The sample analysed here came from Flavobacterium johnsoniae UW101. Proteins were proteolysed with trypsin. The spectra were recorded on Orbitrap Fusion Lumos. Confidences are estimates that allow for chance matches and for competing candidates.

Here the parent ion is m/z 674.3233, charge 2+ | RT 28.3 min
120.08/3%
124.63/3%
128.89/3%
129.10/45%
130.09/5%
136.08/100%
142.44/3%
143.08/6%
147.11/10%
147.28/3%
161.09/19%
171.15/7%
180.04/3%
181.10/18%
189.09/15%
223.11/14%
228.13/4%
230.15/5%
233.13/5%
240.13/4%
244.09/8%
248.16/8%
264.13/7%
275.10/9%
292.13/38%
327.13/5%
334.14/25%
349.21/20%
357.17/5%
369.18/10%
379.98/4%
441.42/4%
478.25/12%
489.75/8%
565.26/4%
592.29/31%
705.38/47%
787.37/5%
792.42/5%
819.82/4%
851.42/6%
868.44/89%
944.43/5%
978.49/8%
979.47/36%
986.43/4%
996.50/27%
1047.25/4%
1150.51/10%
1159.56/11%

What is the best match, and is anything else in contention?
* TSYQYLNETTK (99%)

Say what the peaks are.
* 147.11 = y1
* 248.16 = y2
* 349.21 = y3
* 478.25 = y4
* 592.29 = y5
* 705.38 = y6
* 868.44 = y7
* 996.50 = y8
* 1159.56 = y9
* 189.09 = b2
* 129.10 = y1-H2O
* 130.09 = y1-NH3
* 230.15 = y2-H2O
* 851.42 = y7-NH3
* 978.49 = y8-H2O
* 979.47 = y8-NH3
* 489.75 = y8-H2O^2
* 334.14 = b3-H2O
* 161.09 = a2
* 228.13 = int LN
* 244.09 = int NE
* 264.13 = int YQ-CO
* 292.13 = int YQ
* 357.17 = int LNE
* 136.08 = imm. Y

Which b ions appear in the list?
b2.